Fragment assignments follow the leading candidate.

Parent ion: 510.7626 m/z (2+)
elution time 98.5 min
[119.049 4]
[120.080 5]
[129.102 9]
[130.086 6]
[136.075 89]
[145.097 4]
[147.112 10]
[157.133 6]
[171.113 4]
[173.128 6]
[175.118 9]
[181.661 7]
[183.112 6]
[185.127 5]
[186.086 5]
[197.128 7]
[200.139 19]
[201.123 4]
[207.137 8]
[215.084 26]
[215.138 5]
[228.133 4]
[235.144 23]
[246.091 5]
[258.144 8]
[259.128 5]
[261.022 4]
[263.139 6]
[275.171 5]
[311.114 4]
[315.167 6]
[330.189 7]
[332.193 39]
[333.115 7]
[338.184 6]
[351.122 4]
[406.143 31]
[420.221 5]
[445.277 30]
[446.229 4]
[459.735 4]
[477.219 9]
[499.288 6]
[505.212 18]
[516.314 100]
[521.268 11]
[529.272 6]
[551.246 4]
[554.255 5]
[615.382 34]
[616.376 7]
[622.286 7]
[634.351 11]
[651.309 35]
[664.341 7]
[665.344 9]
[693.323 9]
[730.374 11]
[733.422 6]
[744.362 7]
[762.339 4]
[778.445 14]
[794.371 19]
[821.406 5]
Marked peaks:
  147.112 y(1) +K
  275.171 y(2) +Q
  332.193 y(3) +G
  445.277 y(4) +I
  516.314 y(5) +A
  615.382 y(6) +V
  778.445 y(7) +Y
  406.143 b(3) +C(pyrocam)VY
  505.212 b(4) +V
  129.102 y(1)-H2O
  130.086 y(1)-NH3
  258.144 y(2)-NH3
  315.167 y(3)-NH3
  499.288 y(5)-NH3
  215.084 a(2)
  477.219 a(4)
  157.133 int. AI-CO
  171.113 int. VA
  185.127 int. AI
  186.086 int. GQ
  235.144 int. VY-CO
  263.139 int. VY
  136.075 immonium Y
Sequence: C(pyrocam)VYVAIGQK
Confidence in the match: 75%
Observed mass: 1019.511 Da

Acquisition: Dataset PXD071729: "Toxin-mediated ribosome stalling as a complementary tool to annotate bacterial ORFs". organism=Mycobacterium tuberculosis H37Rv. Cultures induced with anhydrotetracycline 36 h, labelled with azidohomoalanine 12 h; newly synthesized proteins captured on alkyne click-chemistry resin, on-column trypsin digestion; label-free LC-MS/MS on Orbitrap Eclipse. Digestion enzyme: trypsin. Mass spectrometer: Orbitrap Eclipse.